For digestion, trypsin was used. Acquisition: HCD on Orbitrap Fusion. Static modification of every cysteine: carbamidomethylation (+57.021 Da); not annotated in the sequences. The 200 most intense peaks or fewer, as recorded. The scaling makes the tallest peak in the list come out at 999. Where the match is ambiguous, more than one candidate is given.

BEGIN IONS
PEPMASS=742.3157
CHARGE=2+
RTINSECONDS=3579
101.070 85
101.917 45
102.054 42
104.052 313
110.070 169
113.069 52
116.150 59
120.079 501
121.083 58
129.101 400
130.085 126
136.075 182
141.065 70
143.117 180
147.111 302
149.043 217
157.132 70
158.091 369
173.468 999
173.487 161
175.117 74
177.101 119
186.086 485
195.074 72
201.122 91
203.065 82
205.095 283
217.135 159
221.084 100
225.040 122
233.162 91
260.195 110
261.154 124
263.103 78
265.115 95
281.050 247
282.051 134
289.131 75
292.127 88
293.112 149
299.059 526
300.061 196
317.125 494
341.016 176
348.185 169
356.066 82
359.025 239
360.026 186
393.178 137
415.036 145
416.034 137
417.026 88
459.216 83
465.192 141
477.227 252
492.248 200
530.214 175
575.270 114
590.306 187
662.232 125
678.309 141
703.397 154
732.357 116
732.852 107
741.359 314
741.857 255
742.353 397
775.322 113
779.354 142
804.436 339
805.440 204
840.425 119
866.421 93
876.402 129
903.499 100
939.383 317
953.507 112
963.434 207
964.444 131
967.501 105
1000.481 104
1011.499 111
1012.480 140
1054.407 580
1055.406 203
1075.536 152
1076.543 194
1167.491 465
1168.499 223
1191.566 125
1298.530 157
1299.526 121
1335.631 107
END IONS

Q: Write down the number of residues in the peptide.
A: It has 13 residues.

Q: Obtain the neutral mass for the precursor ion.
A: Multiplying (m/z − 1.00728) by 2 gives a neutral mass of 1482.617 Da.

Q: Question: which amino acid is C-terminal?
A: K (lysine).

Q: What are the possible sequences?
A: NAMLDCTADVMDK - near certain, 99%

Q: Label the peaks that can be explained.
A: 147.11 is y1 | 393.18 is y3 | 492.25 is y4 | 678.31 is y6 | 779.35 is y7 | 939.38 is y8 | 1054.41 is y9 | 1167.49 is y10 | 1298.53 is y11 | 186.09 is b2 | 317.13 is b3 | 129.10 is y1-H2O | 130.09 is y1-NH3 | 158.09 is a2 | 289.13 is a3 | 104.05 is imm(M) | 1055.41 is y9 M+1 | 1168.50 is y10 M+1 | 1299.53 is y11 M+1
Probably mixed in: FGSDGDVTLIENSK [z=2] - 205.10 is b2 | 292.13 is b3 | 348.19 is y3 | 477.23 is y4 | 590.31 is y5 | 703.40 is y6 | 804.44 is y7